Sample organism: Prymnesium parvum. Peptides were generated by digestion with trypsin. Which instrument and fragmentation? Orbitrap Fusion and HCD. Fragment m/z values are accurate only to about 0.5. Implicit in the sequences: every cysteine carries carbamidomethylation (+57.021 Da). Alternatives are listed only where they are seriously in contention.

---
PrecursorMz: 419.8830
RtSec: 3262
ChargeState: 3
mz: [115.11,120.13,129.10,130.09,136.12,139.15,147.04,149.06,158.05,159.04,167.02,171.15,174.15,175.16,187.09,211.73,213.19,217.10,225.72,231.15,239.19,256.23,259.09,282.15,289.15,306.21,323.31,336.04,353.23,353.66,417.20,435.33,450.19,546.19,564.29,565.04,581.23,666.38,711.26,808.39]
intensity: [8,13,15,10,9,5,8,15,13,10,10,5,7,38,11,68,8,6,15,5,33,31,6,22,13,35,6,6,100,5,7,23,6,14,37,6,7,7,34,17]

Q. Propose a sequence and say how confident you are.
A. VRPPPFEEMR
Assignment confidence: 0.99

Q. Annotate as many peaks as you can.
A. imm F at 120.13, y1-NH3 at 158.05, y1 at 175.16, b4(2+) at 225.72, b2-NH3 at 239.19, b2 at 256.23, y2-NH3 at 289.15, y2 at 306.21, b3 at 353.23, y3-H2O at 417.20, y3 at 435.33, b4 at 450.19, y4-H2O at 546.19, y4 at 564.29, y5 at 711.26, y6 at 808.39

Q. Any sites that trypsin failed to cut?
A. No, none.

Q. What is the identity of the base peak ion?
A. Identity of m/z 353.23: b3 - the first 3 residues (VRP), charge 1+.

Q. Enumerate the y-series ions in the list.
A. y1, y2, y3, y4, y5 and y6.

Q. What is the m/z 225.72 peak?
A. m/z 225.72 represents b4(2+), namely the first 4 residues (VRPP), charge 2+.